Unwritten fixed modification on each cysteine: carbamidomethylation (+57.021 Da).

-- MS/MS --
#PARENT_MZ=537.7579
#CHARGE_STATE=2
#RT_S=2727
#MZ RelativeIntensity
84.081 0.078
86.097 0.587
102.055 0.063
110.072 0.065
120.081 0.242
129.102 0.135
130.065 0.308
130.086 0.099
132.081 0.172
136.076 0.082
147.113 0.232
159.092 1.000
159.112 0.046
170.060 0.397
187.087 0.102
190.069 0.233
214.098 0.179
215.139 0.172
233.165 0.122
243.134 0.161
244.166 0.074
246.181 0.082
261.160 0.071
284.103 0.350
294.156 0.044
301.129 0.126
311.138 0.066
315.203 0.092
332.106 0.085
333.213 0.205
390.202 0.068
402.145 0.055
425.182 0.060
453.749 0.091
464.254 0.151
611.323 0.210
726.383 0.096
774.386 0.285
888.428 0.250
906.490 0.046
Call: WNYFMSVK
Confidence in the match: 0.99
Modifications: none | Molecular formula: C52H71N11O12S | Precursor mass error: +0.8 ppm | Share of listed intensity explained: 54% | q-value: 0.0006 | Observed mass: 1073.501 Da | Residues whose order the peaks leave open: none
Peaks accounted for: 147.113 y1, 246.181 y2, 333.213 y3, 464.254 y4, 611.323 y5, 774.386 y6, 888.428 y7, 301.129 b2, 129.102 y1-18, 130.086 y1-17, 315.203 y3-18, 284.103 b2-17, 311.138 internal YF, 425.182 internal NYF, 84.081 immonium K-17, 120.081 immonium F, 136.076 immonium Y, 159.092 immonium W

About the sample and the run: Organism(s): Cupriavidus necator H16. Recorded for this sample: strain: H16 (DSM 428); genome: GCA_000009285.2; material: whole cells; setting: chemostat steady state; medium: minimal medium, ammonium limitation (fructose carbon source); dilution rate: 0.25 per hour. Proteins were proteolysed with trypsin. Tandem mass spectra were obtained on Q Exactive HF by means of HCD fragmentation.